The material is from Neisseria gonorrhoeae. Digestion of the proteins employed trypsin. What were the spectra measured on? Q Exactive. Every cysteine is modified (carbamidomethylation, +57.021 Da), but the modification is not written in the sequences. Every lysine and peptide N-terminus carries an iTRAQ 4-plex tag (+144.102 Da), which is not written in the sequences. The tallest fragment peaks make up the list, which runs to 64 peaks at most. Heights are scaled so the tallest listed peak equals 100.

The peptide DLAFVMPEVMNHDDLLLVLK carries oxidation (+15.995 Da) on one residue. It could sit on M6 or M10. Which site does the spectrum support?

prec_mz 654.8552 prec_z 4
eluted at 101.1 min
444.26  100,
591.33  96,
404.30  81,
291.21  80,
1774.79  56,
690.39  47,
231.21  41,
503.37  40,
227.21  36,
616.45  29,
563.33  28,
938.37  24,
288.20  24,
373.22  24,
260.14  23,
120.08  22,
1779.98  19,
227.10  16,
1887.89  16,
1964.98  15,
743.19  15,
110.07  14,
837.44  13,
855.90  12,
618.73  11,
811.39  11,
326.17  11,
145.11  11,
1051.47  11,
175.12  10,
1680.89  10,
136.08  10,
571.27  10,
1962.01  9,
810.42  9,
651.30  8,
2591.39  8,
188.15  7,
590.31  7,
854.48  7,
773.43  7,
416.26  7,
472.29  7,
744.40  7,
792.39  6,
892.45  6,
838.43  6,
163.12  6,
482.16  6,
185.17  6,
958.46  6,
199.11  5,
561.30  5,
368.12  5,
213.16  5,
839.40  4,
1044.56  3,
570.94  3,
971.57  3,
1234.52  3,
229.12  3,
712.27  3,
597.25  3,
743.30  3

Supporting ion data: b6 at 837.44 and y14 at 1779.98. Fit: M6, not M10. Site = M6; peptide = DLAFVM[Oxidation]PEVMNHDDLLLVLK.

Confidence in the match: 98%
Peak annotations:
444.26 → b3
591.33 → b4
404.30 → y2
291.21 → y1
1774.79 → b14
690.39 → b5
503.37 → y3
616.45 → y4
563.33 → a4
373.22 → b2
260.14 → b1
120.08 → immonium F
1779.98 → y14
227.10 → internal PE
1887.89 → b15
110.07 → immonium H
837.44 → b6
326.17 → internal PEV
145.11 → tag ion
773.43 → b6-CH4SO
416.26 → a3
482.16 → internal NHDD
185.17 → internal LV-CO
199.11 → internal PE-CO
368.12 → internal HDD
213.16 → internal LV
229.12 → internal EV